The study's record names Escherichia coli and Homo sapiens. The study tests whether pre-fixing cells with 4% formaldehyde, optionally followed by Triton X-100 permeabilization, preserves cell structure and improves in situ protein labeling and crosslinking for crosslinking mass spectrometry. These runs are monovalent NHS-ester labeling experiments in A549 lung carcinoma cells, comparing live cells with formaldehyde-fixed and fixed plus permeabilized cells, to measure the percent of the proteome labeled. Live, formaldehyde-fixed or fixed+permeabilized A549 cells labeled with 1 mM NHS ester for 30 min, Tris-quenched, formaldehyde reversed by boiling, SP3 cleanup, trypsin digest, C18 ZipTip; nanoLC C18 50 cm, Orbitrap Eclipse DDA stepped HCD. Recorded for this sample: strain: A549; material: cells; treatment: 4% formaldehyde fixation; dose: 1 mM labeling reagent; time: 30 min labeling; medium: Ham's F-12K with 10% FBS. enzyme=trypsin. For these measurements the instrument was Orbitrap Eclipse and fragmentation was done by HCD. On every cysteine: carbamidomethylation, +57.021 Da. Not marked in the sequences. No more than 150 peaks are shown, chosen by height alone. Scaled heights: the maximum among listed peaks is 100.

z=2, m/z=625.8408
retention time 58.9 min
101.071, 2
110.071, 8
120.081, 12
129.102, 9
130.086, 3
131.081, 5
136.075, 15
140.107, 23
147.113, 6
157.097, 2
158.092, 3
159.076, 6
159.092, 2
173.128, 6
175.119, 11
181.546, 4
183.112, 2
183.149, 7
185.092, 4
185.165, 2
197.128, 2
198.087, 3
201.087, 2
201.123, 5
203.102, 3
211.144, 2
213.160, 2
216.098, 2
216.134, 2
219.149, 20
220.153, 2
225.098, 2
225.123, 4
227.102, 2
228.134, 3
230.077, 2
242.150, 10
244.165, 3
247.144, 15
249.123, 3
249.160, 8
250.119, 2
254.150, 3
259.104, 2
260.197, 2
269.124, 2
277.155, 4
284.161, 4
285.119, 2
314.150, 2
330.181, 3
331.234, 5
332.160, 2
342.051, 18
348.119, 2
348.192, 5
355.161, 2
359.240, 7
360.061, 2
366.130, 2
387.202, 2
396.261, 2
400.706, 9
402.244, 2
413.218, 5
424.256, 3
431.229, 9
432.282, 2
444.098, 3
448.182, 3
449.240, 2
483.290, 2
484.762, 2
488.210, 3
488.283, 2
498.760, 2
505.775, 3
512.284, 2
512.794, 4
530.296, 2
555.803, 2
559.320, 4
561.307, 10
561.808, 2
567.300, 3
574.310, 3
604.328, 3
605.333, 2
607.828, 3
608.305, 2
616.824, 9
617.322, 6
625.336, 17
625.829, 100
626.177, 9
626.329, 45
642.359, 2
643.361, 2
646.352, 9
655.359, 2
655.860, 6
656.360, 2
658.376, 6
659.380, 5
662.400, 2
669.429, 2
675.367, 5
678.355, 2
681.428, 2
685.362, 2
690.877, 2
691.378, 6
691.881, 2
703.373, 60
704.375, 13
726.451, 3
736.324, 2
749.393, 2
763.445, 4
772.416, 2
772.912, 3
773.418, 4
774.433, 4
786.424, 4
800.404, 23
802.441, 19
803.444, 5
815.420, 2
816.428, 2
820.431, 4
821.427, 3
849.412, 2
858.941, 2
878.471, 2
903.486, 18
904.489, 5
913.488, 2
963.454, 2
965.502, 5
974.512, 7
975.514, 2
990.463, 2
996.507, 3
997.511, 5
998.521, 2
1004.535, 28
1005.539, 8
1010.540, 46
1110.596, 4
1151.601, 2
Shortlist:
  VFTTVGSAEK(+56.03)R - high
Mods: propionylation on K10 | Molecular formula: C55H91N15O18 | Monoisotopic mass: 1249.6667 Da | Precursor mass error: +0.3 ppm | Cleavages seen: 10 of 10 | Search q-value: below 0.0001 | Source protein: Fatty acid synthase (FASN, P49327) | Residues: 1695-1705 | Species: Homo sapiens | Order taken from the database: none
Peak annotations: 120.081 is imm(F), 158.092 is y1-NH3, 175.119 is y1, 198.087 is int(GSA-H2O), 216.098 is int(GSA), 219.149 is a2, 220.153 is a2 iso1, 247.144 is b2, 330.181 is b3-H2O, 348.192 is b3, 359.240 is y2, 431.229 is b4-H2O, 449.240 is b4, 488.283 is y3, 530.296 is b5-H2O, 559.320 is y4, 567.300 is y10-H2O++, 646.352 is y5, 685.362 is y6-H2O, 703.373 is y6, 704.375 is y6 iso1, 802.441 is y7, 803.444 is y7 iso1, 903.486 is y8, 904.489 is y8 iso1, 1004.535 is y9, 1005.539 is y9 iso1, 1151.601 is y10